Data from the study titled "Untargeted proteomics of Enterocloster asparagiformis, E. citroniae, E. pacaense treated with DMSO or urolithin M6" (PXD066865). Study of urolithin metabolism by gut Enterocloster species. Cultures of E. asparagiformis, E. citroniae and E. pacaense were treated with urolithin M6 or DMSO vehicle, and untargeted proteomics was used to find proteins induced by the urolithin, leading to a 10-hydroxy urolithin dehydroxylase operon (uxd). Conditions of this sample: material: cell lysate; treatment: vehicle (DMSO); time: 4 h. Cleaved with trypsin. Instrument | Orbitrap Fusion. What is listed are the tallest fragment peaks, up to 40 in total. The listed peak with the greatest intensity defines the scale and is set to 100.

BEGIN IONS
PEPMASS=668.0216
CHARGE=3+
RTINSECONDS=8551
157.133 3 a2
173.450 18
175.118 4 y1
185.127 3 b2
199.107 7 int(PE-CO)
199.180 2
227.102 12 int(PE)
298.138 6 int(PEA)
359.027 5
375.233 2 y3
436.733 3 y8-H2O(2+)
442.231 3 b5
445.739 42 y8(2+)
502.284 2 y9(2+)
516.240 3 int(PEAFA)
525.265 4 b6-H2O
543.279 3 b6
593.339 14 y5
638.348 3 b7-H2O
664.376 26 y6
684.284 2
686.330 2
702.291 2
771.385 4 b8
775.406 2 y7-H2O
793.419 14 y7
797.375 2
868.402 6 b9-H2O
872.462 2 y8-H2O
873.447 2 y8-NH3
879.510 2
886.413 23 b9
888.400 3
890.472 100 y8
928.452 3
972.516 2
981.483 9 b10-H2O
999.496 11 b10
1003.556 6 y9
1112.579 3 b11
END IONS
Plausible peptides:
1) LAEGATLDDILPEAFATVR (near certain, 99%)
Elemental formula: C89H144N22O30 | Explained intensity: 88% | Backbone bonds with an ion: 12 of 18 | Protein: Protein translocase subunit SecA (secA, A0A3E2V460) | Protein positions: 52-70 | Species: Enterocloster citroniae | Precursor neutral mass: 2001.043 Da